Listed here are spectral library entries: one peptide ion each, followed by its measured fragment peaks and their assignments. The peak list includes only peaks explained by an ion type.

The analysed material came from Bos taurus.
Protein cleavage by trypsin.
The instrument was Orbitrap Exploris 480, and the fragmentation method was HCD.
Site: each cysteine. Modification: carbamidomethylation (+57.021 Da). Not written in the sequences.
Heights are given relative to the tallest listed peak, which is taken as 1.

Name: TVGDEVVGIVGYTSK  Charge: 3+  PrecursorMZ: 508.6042
129.102 = 0.680 y1-H2O
130.086 = 0.281 y1-NH3
136.076 = 1.000 immonium Y
147.113 = 0.331 y1
173.128 = 0.827 a2
183.113 = 0.121 b2-H2O
201.123 = 0.481 b2
234.145 = 0.190 y2
272.124 = 0.115 internal VGD
302.098 = 0.273 internal GDE
335.192 = 0.353 y3
355.160 = 0.117 b4-H2O
373.172 = 0.157 b4
401.167 = 0.198 internal VGDE
484.204 = 0.150 b5-H2O
498.256 = 0.187 y4
502.215 = 0.193 b5
555.277 = 0.962 y5
583.270 = 0.270 b6-H2O
601.284 = 0.176 b6
654.345 = 0.878 y6
739.363 = 0.129 b8-H2O
824.451 = 0.585 y8
923.523 = 0.141 y9
Confidence in the match: firm

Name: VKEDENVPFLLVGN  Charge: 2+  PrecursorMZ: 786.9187
120.081 = 0.295 immonium F
133.061 = 0.816 y1
173.055 = 0.427 y2-NH3
190.082 = 0.920 y2
289.151 = 0.383 y3
358.212 = 0.623 internal PFL
456.225 = 0.167 b8²⁺
471.296 = 0.400 internal PFLL
570.366 = 0.258 internal PFLLV
586.306 = 0.125 b10²⁺
698.300 = 0.147 b6-NH3
715.325 = 0.366 b6
759.442 = 0.175 y7
797.367 = 0.155 b7-NH3
814.394 = 0.931 b7
1058.515 = 0.928 b9
1171.599 = 1.000 b10
1284.683 = 0.536 b11
Confidence in the match: firm

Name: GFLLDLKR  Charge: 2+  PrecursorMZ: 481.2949
120.081 = 0.449 immonium F
158.092 = 0.017 y1-NH3
175.119 = 0.285 y1
177.102 = 0.842 a2
199.180 = 0.122 internal LL-CO
201.123 = 0.013 internal LD-CO
205.097 = 0.436 b2
227.175 = 0.042 internal LL
229.118 = 0.016 internal LD
233.165 = 0.060 internal FL-CO
242.186 = 0.017 internal LK
261.159 = 0.029 internal FL
266.166 = 0.021 y4²⁺
286.186 = 0.033 y2-NH3
303.213 = 0.051 y2
318.181 = 0.170 b3
322.708 = 0.104 y5²⁺
342.202 = 0.050 internal LLD
379.250 = 0.148 y6²⁺
399.271 = 0.041 y3-NH3
416.298 = 0.325 y3
452.784 = 0.028 y7²⁺
513.313 = 0.013 y4-H2O
514.298 = 0.038 y4-NH3
531.325 = 0.666 y4
626.397 = 0.019 y5-H2O
627.383 = 0.045 y5-NH3
644.409 = 1.000 y5
740.468 = 0.029 y6-NH3
757.493 = 0.672 y6
Confidence in the match: firm

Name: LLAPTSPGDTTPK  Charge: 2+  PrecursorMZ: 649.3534
129.102 = 0.397 y1-H2O
130.086 = 0.142 y1-NH3
147.113 = 0.261 y1
199.180 = 0.807 a2
227.175 = 1.000 b2
244.165 = 0.256 y2
298.212 = 0.105 b3
358.183 = 0.114 y7²⁺
392.695 = 0.125 y8-H2O²⁺
446.261 = 0.127 y4
500.751 = 0.545 y10²⁺
715.362 = 0.838 y7
802.395 = 0.609 y8
903.441 = 0.504 y9
1000.494 = 0.867 y10
1071.530 = 0.387 y11
Confidence in the match: firm